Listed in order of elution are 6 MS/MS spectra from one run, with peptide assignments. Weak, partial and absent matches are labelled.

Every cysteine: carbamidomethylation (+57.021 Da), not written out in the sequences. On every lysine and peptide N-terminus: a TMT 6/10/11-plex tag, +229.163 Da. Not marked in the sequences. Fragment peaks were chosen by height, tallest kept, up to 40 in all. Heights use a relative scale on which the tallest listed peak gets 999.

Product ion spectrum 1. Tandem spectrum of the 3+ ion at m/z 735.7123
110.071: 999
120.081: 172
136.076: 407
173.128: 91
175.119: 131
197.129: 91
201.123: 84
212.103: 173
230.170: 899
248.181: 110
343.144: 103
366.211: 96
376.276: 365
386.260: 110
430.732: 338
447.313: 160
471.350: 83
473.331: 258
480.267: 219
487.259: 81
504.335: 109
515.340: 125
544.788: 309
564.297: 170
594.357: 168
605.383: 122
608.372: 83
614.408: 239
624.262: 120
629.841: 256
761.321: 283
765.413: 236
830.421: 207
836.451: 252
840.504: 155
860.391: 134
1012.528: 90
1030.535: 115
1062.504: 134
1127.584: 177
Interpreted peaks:
- y1 +R, 175.119
- y9, 1062.504
- b8, 830.421
- b10 +LS, 1030.535
- b10-H2O, 1012.528
- cleaved tag, 230.170
Leading candidate: GPGTSSGGLSIDDINLSETR
Probability: 60%
Runners-up: none of these 40%

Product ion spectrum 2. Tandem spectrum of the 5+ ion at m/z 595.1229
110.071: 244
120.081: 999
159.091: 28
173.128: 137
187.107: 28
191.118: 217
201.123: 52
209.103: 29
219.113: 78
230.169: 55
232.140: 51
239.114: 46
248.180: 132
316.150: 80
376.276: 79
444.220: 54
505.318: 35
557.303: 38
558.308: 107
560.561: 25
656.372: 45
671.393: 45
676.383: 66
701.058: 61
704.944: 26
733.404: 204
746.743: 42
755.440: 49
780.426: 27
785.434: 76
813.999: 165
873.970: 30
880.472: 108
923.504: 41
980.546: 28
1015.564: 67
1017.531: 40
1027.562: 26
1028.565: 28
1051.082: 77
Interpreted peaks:
- y1 +K, 376.276
- y2 +E, 505.318
- y4 +GN, 676.383
- y5 +G, 733.404
- y6 +F, 880.472
- y7 +H, 1017.531
- internal SL-CO, 173.128
- internal SL, 201.123
- internal HA, 209.103
- internal TH, 239.114
- internal SLD, 316.150
- imm H, 110.071
- imm F, 120.081
- imm W, 159.091
- cleaved tag, 230.169
Leading candidate: FASLDVTHAALVNSLWHFGGNEK
Probability: 90%
Molecular formula: C131[13C]8H209N33[15N]2O37
Bond coverage: 6 of 22
From protein: Glycine N-acyltransferase-like protein Keg1 (Keg1, Q9DCY0)
Protein positions: 169-191
Likely interfering peptide: DNVINLEVVLPDGR/3 at m/z 594.67, with y2 232.140, y4 444.220, y5 557.303, b3 558.308, y6 656.372, b4 671.393, y7 755.440, b5 785.434, b7 1027.562

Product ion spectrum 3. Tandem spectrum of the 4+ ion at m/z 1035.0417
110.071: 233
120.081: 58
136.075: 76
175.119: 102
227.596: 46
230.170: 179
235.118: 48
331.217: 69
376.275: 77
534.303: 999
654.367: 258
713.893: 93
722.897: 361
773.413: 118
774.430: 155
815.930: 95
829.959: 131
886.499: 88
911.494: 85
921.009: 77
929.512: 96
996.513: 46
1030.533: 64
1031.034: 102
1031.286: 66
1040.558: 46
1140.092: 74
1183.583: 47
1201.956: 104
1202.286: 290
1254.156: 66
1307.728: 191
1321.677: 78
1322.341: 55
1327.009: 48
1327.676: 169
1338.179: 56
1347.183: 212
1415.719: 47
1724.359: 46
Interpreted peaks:
- y1 +R, 175.119
- y4 +PVY, 534.303
- y9, 1307.728
- y9(2+), 654.367
- y10(2+) +H, 722.897
- y12(2+) +AD, 815.930
- y19(2+), 1183.583
- b1 +T, 331.217
- b6, 929.512
- b11(2+), 773.413
- b12(2+) +I, 829.959
- b13(2+) +L, 886.499
- b18(2+), 1140.092
- b20(2+) +LD, 1254.156
- b22(2+) +AD, 1347.183
- b23(2+) +H, 1415.719
- b28(3+), 1201.956
- b31(3+) +PVY, 1321.677
- y10-H2O(2+), 713.893
- b6-H2O, 911.494
- b14-H2O(2+), 921.009
- b22-H2O(2+), 1338.179
- precursor-H2O(4+), 1030.533
- internal HP, 235.118
- internal PGFKD, 774.430
- imm H, 110.071
- imm F, 120.081
- imm Y, 136.075
- cleaved tag, 230.170
- b28(3+) iso1, 1202.286
Leading candidate: TIQELDRFANQILSYGAELDADHPGFKDPVYR
Probability: 90%
Molecular formula: C181[13C]8H288N46[15N]2O56
Bond coverage: 11 of 31
From protein: Phenylalanine-4-hydroxylase (Pah, P16331)
Protein positions: 124-155

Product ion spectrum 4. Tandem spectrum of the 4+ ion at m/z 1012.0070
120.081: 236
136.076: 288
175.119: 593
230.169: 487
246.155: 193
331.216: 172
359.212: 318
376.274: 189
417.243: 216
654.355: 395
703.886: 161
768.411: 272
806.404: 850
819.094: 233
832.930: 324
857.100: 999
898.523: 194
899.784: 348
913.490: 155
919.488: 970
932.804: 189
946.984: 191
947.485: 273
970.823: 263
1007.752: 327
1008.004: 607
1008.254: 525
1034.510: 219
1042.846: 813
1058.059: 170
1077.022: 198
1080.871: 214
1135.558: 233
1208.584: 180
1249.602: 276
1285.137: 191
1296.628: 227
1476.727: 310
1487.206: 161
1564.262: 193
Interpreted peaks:
- y1 +R, 175.119
- y3 +IE, 417.243
- y6 +PYE, 806.404
- y7 +L, 919.488
- y8 +D, 1034.510
- y9 +T, 1135.558
- y10 +N, 1249.602
- y12 +QV, 1476.727
- y17(2+), 1077.022
- b1 +E, 359.212
- b6(2+), 654.355
- b7(2+) +V, 703.886
- b8(2+) +E, 768.411
- b9(2+) +E, 832.930
- b11(2+) +ID, 946.984
- b16(2+), 1285.137
- b16(3+), 857.100
- b17(3+) +Q, 899.784
- b18(3+) +V, 932.804
- b19(3+) +N, 970.823
- b21(3+) +TD, 1042.846
- a1, 331.216
- precursor-NH3(4+), 1007.752
- imm F, 120.081
- imm Y, 136.076
- cleaved tag, 230.169
- b11(2+) iso1, 947.485
- precursor-NH3(4+) iso1, 1008.004
- precursor-NH3(4+) iso2, 1008.254
Leading candidate: EFWEKEVEEIDRYLEDQVNTDLPYEIER
Probability: 99%
Molecular formula: C176[13C]8H276N40[15N]2O60
Bond coverage: 15 of 27
From protein: Phosphoenolpyruvate carboxykinase, cytosolic [GTP] (Pck1, Q9Z2V4)
Protein positions: 583-610

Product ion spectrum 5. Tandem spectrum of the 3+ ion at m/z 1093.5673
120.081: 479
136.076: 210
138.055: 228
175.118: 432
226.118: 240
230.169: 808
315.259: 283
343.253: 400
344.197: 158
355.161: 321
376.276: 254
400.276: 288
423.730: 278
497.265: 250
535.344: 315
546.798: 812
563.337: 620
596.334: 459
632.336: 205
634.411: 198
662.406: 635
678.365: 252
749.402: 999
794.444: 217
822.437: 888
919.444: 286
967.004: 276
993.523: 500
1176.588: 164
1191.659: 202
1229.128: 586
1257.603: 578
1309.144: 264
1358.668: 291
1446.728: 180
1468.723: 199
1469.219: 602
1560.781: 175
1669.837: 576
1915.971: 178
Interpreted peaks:
- y1 +R, 175.118
- y7, 919.444
- y15(2+), 967.004
- y20(2+), 1229.128
- y21(2+) +C, 1309.144
- y22(2+) +V, 1358.668
- y24(2+) +GY, 1468.723
- b1 +L, 343.253
- b2 +G, 400.276
- b3 +Y, 563.337
- b4 +V, 662.406
- b5 +C, 822.437
- b8 +PQE, 1176.588
- y11-NH3, 1446.728
- y15-NH3, 1915.971
- a1, 315.259
- a3, 535.344
- a4, 634.411
- a5, 794.444
- internal PQ, 226.118
- internal PQE, 355.161
- imm F, 120.081
- imm Y, 136.076
- cleaved tag, 230.169
- y24(2+) iso1, 1469.219
Leading candidate: LGYVCPQEVAPMLQQFIRPWCTSLR
Probability: 90%
Molecular formula: C145[13C]4H233N38[15N]O38S3
Bond coverage: 9 of 24

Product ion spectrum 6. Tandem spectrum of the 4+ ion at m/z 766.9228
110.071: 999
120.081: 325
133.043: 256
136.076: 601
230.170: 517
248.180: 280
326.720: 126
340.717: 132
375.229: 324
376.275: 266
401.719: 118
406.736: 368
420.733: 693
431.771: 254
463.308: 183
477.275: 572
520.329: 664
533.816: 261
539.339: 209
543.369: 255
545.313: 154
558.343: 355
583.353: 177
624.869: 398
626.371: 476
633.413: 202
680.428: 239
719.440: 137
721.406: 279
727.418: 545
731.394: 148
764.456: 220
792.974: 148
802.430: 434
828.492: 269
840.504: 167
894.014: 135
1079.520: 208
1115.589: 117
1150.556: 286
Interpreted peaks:
- y11(2+), 719.440
- y12(2+) +F, 792.974
- y13(2+) +A, 828.492
- y14(2+) +M, 894.014
- b3 +TVD, 545.313
- b4 +W, 731.394
- b5 +A, 802.430
- b8 +LAE, 1115.589
- imm H, 110.071
- imm F, 120.081
- imm Y, 136.076
- cleaved tag, 230.170
Leading candidate: TVDWALAEYMAFGSLLKEGIHVR
Probability: 90%
Molecular formula: C136[13C]8H224N32[15N]2O37S
Bond coverage: 8 of 22

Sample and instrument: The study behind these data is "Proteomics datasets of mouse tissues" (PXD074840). Source species: Mus musculus. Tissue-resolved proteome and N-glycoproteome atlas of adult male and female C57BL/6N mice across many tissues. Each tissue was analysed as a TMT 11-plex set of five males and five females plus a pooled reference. Experimental condition: strain: C57BL/6N; sex: male and female mixed in TMT set. The protease used was trypsin. Spectra from Orbitrap Exploris 240, fragmentation method HCD.